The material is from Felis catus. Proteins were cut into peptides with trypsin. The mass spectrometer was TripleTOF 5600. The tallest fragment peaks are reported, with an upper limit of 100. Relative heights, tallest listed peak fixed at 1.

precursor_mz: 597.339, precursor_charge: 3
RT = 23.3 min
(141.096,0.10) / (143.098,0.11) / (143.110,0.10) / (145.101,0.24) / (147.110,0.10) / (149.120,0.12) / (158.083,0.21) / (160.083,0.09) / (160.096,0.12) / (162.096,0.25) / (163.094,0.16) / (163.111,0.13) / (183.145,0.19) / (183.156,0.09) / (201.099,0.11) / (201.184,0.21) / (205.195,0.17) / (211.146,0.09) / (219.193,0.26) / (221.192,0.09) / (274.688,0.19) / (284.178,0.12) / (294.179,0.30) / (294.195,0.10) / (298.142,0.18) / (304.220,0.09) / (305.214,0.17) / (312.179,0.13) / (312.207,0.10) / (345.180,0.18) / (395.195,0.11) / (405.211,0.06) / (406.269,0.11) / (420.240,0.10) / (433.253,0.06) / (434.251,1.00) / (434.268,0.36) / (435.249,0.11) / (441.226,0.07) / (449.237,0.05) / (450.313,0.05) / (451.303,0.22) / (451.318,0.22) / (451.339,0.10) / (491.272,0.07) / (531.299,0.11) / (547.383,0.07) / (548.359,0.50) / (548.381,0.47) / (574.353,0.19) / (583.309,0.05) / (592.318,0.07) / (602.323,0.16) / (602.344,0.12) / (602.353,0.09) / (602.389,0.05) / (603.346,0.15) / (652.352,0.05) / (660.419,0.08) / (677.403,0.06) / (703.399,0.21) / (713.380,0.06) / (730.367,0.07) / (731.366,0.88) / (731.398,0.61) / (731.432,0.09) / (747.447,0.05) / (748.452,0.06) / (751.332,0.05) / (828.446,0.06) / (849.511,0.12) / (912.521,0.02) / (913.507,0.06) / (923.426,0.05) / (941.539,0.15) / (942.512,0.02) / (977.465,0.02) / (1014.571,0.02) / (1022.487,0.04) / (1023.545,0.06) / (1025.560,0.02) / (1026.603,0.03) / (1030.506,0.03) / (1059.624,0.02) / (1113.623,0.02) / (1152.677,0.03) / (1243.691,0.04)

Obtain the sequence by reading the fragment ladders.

Precursor m/z 597.339, charge 3+, neutral mass 1788.995 Da.

y ladder (C-terminus first), start = water + proton (19.018):
y1 451.318: +432.300 = K(+304.21)
y2 548.381: +97.063 = P
y4 748.452: +200.071 = possibly A + E (order not shown)
y5 849.511: +101.059 = T
From the final y ion to the whole peptide (MH+): 940.49 = a gap, left open

b ladder from the N-terminus, baseline proton = 1.007:
b1 434.251: +433.244 = E with the terminal +304.21
b2 531.299: +97.048 = P
b3 602.344: +71.045 = A
b4 731.398: +129.054 = E
b5 828.446: +97.048 = P
b6 941.539: +113.093 = L/I
b8 1113.623: +172.084 = possibly A + T (order not shown)
Interval from the last b ion to the full peptide (MH+ less H2O): 658.37 = a gap, left open

The complement of y 748.452 lies 71.07 from b 1113.623: A
The complement of y 548.381 lies 129.01 from b 1113.623: E

The match is the peptide [iTRAQ8plex]-EPAEPLTAEPK[iTRAQ8plex]. Its calculated mass is 1789.008 Da. The ladders do not distinguish L from I.

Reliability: near certain
Fragment ions: 451.318 = y1, 548.381 = y2, 274.688 = y2++, 677.403 = y3, 748.452 = y4, 849.511 = y5, 1059.624 = y7, 434.251 = b1, 531.299 = b2, 602.344 = b3, 731.398 = b4, 828.446 = b5, 941.539 = b6, 1113.623 = b8, 731.432 = y4-NH3, 713.380 = b4-H2O, 574.353 = a3, 703.399 = a4, 298.142 = internal PAE, 395.195 = internal PAEP, 305.214 = intact tag